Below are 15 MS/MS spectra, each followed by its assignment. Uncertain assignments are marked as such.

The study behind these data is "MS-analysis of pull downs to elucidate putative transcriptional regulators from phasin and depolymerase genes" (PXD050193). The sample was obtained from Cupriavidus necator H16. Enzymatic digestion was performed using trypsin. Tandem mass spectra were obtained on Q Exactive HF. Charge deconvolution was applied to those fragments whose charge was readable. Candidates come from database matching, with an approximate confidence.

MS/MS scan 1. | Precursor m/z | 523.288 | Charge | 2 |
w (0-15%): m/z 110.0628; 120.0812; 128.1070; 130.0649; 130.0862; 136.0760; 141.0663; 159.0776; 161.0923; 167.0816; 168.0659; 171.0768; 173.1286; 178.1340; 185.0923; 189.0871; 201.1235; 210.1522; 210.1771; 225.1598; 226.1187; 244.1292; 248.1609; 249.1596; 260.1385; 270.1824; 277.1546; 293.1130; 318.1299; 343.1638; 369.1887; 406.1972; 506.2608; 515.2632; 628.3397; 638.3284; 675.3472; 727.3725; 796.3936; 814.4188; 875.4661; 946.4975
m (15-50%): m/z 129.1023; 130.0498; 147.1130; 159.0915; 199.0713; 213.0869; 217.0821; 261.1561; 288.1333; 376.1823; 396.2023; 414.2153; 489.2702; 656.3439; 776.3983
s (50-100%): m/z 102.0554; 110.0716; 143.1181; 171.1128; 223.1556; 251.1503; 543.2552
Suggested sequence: VAVTWIDNK
Match probability: 99%
Runners-up: none
Cleavages seen: 8 of 8 | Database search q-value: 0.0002
Annotated peaks: 171.1128: b2; 143.1181: a2; 129.1023: y1-H2O; 261.1561: y2; 159.0915: imm. W; 376.1823: y3; 776.3983: y6; 489.2702: y4; 147.1130: y1; 675.3472: y5; 875.4661: y7; 270.1824: b3; 130.0862: y1-NH3; 946.4975: y8; 244.1292: y2-NH3; 343.1638: int. IDN

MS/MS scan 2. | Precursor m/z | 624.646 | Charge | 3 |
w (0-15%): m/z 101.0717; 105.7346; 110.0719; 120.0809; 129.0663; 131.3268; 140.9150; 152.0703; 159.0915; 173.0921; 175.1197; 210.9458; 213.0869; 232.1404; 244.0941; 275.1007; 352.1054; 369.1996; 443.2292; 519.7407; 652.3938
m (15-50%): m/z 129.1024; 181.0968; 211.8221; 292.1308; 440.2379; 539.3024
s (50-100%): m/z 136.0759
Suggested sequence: YQEALQDESGVIVAHGR
Match probability: 90%
Runners-up: none
Cleavages seen: 7 of 16 | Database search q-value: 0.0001
Annotated peaks: 136.0759: imm. Y; 539.3024: y5; 292.1308: b2; 440.2379: y4; 232.1404: y2; 369.1996: y3; 110.0719: imm. H; 101.0717: imm. Q; 652.3938: y6; 244.0941: int. QD; 275.1007: b2-NH3; 175.1197: y1

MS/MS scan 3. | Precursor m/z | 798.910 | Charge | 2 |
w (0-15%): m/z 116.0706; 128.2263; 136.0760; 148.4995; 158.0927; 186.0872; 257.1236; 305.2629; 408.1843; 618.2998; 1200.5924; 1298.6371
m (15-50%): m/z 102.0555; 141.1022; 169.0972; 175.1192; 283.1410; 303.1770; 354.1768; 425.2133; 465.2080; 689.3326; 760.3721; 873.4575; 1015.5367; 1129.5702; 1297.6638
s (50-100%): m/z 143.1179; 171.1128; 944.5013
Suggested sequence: AVEPANAALAAWEQR
Match probability: 99%
Runners-up: none
Cleavages seen: 11 of 14 | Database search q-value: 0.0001
Annotated peaks: 143.1179: a2; 171.1128: b2; 944.5013: y8; 760.3721: y6; 873.4575: y7; 1297.6638: y12; 169.0972: int. PA; 283.1410: int. PAN; 141.1022: int. PA-CO; 303.1770: y2; 354.1768: int. PANA; 1129.5702: y10; 689.3326: y5; 175.1192: y1; 102.0555: imm. E; 1015.5367: y9; 425.2133: int. PANAA; 186.0872: int. AN; 158.0927: y1-NH3; 618.2998: y4; 257.1236: int. ANA

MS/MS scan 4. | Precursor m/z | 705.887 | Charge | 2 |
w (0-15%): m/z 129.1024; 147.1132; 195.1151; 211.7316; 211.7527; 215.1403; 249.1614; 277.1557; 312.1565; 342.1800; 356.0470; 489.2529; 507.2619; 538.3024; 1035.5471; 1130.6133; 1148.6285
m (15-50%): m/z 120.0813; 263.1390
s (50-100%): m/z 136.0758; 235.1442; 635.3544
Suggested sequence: VYLDTLAPPFFK
Match probability: 90%
Runners-up: none
Cleavages seen: 5 of 11 | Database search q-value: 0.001
Annotated peaks: 136.0758: imm. Y; 635.3544: y5; 235.1442: a2; 263.1390: b2; 120.0813: imm. F; 1035.5471: y9; 215.1403: int. TL; 538.3024: y4; 1148.6285: y10; 147.1132: y1; 342.1800: int. PPF; 489.2529: int. PPFF; 277.1557: y2-NH3; 1130.6133: y10-H2O; 129.1024: y1-H2O

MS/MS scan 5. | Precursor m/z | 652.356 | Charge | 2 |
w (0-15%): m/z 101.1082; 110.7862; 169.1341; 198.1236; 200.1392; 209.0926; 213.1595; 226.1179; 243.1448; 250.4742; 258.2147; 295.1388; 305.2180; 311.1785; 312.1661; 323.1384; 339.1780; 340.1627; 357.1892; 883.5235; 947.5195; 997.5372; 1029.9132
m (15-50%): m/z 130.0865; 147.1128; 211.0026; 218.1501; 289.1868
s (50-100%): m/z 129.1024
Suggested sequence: KNNPVM(ox)TTIAAK
Match probability: 90%
Runners-up: none
Cleavages seen: 5 of 11 | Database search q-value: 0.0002
Annotated peaks: 129.1024: y1-H2O; 147.1128: y1; 218.1501: y2; 130.0865: y1-NH3; 289.1868: y3; 340.1627: b3-NH3; 226.1179: b2-NH3; 101.1082: a1; 947.5195: y9; 357.1892: b3; 243.1448: b2; 883.5235: y9-CH4SO; 339.1780: b3-H2O; 200.1392: y2-H2O

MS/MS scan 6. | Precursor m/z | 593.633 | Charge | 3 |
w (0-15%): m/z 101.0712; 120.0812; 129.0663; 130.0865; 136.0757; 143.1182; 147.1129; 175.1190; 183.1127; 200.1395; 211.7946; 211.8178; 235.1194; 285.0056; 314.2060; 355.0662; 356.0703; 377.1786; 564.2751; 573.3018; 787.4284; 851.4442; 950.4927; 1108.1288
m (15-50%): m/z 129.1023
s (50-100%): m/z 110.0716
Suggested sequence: HPESLHQVTILM(ox)SDR
Match probability: 90%
Runners-up: none
Cleavages seen: 6 of 14 | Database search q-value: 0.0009
Annotated peaks: 110.0716: imm. H; 101.0712: imm. Q; 175.1190: y1; 235.1194: b2; 787.4284: y7-CH4SO; 573.3018: y5-CH4SO; 564.2751: b5; 851.4442: y7; 950.4927: y8; 377.1786: y3; 314.2060: int. VTI

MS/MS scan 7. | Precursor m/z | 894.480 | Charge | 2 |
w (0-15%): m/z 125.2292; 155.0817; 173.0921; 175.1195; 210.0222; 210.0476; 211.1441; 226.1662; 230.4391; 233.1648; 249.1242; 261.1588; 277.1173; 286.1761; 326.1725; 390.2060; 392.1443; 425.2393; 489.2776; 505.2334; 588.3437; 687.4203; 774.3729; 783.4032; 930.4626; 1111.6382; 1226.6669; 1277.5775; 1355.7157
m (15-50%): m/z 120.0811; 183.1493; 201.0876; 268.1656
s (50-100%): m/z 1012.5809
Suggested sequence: ATLFEDVPEVVVVTNR
Match probability: 99%
Runners-up: none
Cleavages seen: 11 of 15 | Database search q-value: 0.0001
Annotated peaks: 1012.5809: y9; 268.1656: b3-H2O; 120.0811: imm. F; 1226.6669: y11; 392.1443: int. FED; 173.0921: b2; 1111.6382: y10; 175.1195: y1; 390.2060: y3; 1355.7157: y12; 425.2393: int. VPEV; 277.1173: int. FE; 286.1761: b3; 233.1648: int. LF-CO; 489.2776: y4; 155.0817: b2-H2O; 687.4203: y6; 261.1588: int. LF; 326.1725: int. VPE; 588.3437: y5; 249.1242: int. FE-CO

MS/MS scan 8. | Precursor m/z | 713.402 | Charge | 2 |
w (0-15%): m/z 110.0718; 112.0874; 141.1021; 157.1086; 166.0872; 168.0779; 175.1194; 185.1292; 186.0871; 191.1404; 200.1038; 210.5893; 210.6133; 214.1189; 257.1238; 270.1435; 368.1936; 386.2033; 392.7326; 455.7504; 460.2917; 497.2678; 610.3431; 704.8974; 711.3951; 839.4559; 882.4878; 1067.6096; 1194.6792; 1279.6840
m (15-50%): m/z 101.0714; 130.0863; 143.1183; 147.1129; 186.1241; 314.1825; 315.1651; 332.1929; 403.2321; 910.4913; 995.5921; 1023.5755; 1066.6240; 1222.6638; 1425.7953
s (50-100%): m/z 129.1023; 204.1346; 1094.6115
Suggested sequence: RPGWLTQALAQGK
Match probability: 99%
Runners-up: none
Cleavages seen: 9 of 12 | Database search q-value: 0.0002
Annotated peaks: 204.1346: y2; 129.1023: y1-H2O; 1094.6115: b10; 315.1651: y3-NH3; 910.4913: b8; 1425.7953: prec; 147.1129: y1; 1023.5755: b9; 101.0714: imm. Q; 314.1825: y3-H2O; 332.1929: y3; 403.2321: y4; 1222.6638: b11; 130.0863: y1-NH3; 1066.6240: a10; 186.1241: y2-H2O; 200.1038: int. QA; 1194.6792: a11; 839.4559: b7; 386.2033: y4-NH3; 185.1292: int. AL; 186.0871: int. QG; 704.8974: prec-NH3 2+; 1279.6840: b12; 711.3951: b6; 455.7504: b8 2+; 497.2678: b4; 610.3431: b5; 112.0874: imm. R-NH3; 257.1238: int. AQG

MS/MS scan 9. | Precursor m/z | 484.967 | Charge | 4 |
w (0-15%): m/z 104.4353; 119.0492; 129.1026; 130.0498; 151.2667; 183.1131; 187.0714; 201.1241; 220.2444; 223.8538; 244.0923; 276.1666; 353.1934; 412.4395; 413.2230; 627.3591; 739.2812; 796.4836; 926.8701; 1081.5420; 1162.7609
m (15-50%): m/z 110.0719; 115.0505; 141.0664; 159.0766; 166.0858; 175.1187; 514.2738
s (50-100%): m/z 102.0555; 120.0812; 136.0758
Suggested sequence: GGEVM(ox)HDEFEYLTHTR
Match probability: 90%
Runners-up: none
Cleavages seen: 7 of 15 | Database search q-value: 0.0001
Annotated peaks: 136.0758: imm. Y; 102.0555: imm. E; 120.0812: imm. F; 115.0505: b2; 110.0719: imm. H; 514.2738: y4; 175.1187: y1; 159.0766: int. GE-CO; 627.3591: y5; 244.0923: b3; 413.2230: y3; 187.0714: int. GE; 276.1666: y2

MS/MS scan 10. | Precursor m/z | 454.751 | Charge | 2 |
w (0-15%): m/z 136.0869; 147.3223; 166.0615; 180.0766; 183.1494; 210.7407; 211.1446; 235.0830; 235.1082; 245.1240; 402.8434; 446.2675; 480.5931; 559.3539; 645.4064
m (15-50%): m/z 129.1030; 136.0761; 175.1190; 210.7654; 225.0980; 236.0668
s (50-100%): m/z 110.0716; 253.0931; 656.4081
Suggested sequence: DHPLLASR
Match probability: 99%
Runners-up: none
Cleavages seen: 4 of 7 | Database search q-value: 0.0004
Annotated peaks: 253.0931: b2; 656.4081: y6; 110.0716: imm. H; 225.0980: a2; 175.1190: y1; 235.0830: b2-H2O; 211.1446: int. PL; 559.3539: y5; 183.1494: int. PL-CO; 245.1240: y2-NH3; 446.2675: y4

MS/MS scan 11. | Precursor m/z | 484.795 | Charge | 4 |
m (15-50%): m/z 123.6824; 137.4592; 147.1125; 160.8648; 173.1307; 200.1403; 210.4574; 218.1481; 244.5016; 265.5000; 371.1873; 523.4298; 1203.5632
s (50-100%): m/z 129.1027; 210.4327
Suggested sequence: KISNIRDLLPVLEQVAK
Match probability: 60%
Runners-up: none
Annotated peaks: 129.1027: y1-H2O; 147.1125: y1; 218.1481: y2; 200.1403: y2-H2O

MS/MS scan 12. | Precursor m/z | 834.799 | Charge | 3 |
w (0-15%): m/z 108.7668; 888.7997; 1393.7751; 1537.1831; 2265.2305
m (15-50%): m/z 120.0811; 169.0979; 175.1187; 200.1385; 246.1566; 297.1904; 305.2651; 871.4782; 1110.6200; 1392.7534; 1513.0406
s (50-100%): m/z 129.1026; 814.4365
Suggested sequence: GLFGARPATPPVVEPAKPAVATEAR
Match probability: 60%
Runners-up: none
Annotated peaks: 814.4365: y8; 1110.6200: y11; 1392.7534: b14; 297.1904: int. PAK; 200.1385: int. AK; 169.0979: int. PA; 871.4782: b9; 175.1187: y1; 120.0811: imm. F; 246.1566: y2

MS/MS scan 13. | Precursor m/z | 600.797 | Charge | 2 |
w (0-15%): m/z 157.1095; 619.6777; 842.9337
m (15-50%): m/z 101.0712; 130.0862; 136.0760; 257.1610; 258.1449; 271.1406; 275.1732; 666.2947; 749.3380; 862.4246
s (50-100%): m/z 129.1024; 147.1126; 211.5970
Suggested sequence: RQM(ox)AYM(ox)IQK
Match probability: 90%
Runners-up: none
Cleavages seen: 3 of 8 | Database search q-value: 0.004
Annotated peaks: 129.1024: y1-H2O; 147.1126: y1; 130.0862: y1-NH3; 101.0712: imm. Q; 258.1449: y2-NH3; 136.0760: imm. Y; 666.2947: b5; 749.3380: b6-CH4SO; 862.4246: b7-CH4SO; 257.1610: y2-H2O; 275.1732: y2

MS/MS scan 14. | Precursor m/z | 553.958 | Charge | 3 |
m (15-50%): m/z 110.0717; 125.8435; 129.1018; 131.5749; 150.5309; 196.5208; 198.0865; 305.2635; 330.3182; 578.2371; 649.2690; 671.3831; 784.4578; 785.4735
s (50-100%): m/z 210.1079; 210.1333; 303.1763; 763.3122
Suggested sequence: RKDVTALINAC(cam)DAGR
Match probability: 90%
Runners-up: none
Cleavages seen: 6 of 14 | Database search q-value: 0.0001
Annotated peaks: 763.3122: y7; 303.1763: y3; 784.4578: b7; 649.2690: y6; 671.3831: b6; 578.2371: y5

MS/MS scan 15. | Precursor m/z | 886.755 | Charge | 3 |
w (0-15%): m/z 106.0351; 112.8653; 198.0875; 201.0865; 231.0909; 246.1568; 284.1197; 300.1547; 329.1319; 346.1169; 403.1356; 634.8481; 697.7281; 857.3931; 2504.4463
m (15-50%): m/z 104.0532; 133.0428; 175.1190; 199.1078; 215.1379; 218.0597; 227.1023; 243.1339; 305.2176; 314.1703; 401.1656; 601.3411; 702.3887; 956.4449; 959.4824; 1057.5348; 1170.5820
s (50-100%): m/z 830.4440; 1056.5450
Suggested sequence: IEAAEVEDVLMGC(cam)ANPEGATGANIAR
Match probability: 90%
Runners-up: none
Cleavages seen: 12 of 25 | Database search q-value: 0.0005
Annotated peaks: 1056.5450: y11; 830.4440: y9; 104.0532: imm. M; 243.1339: b2; 199.1078: int. PE-CO; 175.1190: y1; 314.1703: b3; 601.3411: y6; 1170.5820: y12; 218.0597: int. GC(cam); 702.3887: y7; 133.0428: imm. C(cam); 956.4449: b9; 959.4824: y10; 215.1379: a2; 227.1023: int. PE; 401.1656: int. EAAE; 857.3931: b8; 300.1547: int. AEV; 246.1568: y2; 346.1169: int. C(cam)AN; 201.0865: int. EA